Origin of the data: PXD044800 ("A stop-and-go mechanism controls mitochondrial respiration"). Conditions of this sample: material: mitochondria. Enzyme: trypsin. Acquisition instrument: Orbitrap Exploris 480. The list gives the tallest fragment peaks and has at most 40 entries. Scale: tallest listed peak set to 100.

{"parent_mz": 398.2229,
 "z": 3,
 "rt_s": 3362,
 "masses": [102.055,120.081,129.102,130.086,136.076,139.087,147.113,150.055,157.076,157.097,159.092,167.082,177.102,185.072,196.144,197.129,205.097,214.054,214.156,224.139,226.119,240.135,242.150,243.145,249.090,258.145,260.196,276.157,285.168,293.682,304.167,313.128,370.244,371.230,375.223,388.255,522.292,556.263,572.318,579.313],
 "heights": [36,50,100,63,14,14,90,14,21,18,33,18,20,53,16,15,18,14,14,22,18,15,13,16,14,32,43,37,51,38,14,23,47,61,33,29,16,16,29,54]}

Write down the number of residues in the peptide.
It contains 10 residues.

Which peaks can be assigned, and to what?
b2^2	129.102
y1	147.113
y1-NH3	130.086
y5	579.313
imm. F	120.081
y2	276.157
imm. E	102.055
y3	375.223
y2-H2O	258.145
y4	522.292
internal GFV	304.167

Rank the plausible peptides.
* KKDELGFVEK [99%]

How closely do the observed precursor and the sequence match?
theoretical_mz=398.2239; error=-2.6 ppm.

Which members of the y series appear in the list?
y1, y2, y3, y4 and y5.

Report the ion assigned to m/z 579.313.
The ion y5 gives the peak at m/z 579.313; it corresponds to the last 5 residues (GFVEK), charge 1+.

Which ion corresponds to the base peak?
The peak at m/z 129.102 comes from b2^2, that is, the first 2 residues (KK), charge 2+.